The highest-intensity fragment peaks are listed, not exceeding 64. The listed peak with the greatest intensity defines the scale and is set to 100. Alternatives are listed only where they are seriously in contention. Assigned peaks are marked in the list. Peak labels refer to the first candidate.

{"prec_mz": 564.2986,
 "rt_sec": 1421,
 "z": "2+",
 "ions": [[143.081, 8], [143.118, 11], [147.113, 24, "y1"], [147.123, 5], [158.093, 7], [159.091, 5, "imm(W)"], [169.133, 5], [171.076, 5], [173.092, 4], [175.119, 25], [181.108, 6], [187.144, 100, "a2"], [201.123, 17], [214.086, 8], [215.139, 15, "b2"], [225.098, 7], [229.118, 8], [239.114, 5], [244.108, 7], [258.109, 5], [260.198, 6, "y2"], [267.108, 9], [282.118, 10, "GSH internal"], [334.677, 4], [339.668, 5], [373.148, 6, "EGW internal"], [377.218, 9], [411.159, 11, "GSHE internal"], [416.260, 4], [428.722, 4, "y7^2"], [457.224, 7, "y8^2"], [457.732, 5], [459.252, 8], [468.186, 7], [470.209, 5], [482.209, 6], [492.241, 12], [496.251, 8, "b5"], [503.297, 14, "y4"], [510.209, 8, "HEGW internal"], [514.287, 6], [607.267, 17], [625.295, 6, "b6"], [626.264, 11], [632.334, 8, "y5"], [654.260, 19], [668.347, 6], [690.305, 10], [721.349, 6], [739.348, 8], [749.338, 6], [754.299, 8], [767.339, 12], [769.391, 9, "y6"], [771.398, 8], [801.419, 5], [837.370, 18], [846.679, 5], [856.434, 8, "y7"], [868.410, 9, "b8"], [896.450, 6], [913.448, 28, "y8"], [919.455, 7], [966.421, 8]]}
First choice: TLGSHEGWIK
Match confidence: high, 90%
PTMs: none
Chemical formula: C51H78N14O15
Calculated mass: 1126.5771 Da
Mass error: +4.9 ppm
Bonds covered: 7 of 9
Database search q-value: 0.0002
Organism: Madurella mycetomatis
Cleavage: one end was not made by the enzyme

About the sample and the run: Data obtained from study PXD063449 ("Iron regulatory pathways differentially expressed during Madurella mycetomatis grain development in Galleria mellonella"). Taxonomy: Madurella mycetomatis. Experimental condition: strain: MM55; material: mycelia; treatment: iron limitation; time: 7 days; medium: iron-deplete yeast nitrogen base with glucose and glutamine, pH 6.5; extract: SDS lysate, FASP tryptic digest. Digestion of the proteins employed trypsin. How were the spectra acquired? On Q Exactive, using HCD.